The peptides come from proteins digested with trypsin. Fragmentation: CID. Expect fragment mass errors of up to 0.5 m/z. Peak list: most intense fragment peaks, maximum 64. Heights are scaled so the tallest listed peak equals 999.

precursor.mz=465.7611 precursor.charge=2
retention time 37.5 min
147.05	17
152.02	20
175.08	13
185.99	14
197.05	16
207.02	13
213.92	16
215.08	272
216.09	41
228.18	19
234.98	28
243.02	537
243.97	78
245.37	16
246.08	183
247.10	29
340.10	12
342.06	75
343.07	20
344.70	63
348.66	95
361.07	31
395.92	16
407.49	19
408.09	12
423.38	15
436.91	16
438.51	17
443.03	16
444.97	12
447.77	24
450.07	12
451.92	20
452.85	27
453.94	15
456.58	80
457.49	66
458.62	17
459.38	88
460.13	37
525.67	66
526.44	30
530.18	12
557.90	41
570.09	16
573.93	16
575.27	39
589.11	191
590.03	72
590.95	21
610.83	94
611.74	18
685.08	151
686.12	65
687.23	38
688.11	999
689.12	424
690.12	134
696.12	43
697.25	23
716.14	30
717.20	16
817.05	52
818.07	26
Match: LEVEVDVK
How sure: secure
Other possibilities: none
Molecular formula: C41H71N9O15
Precursor mass error: +0.7 ppm
Measured neutral mass: 929.508 Da
Stretches of unproven order: L1-E2, V7-K8
Assignments: 688.11 y6, 243.02 b2, 689.12 y6 isotope, 215.08 a2, 589.11 y5, 246.08 y2, 685.08 b6, 456.58 precursor-H2O 2+, 342.06 b3, 590.03 y5 isotope, 686.12 b6 isotope, 344.70 y6 2+, 460.13 y4, 361.07 y3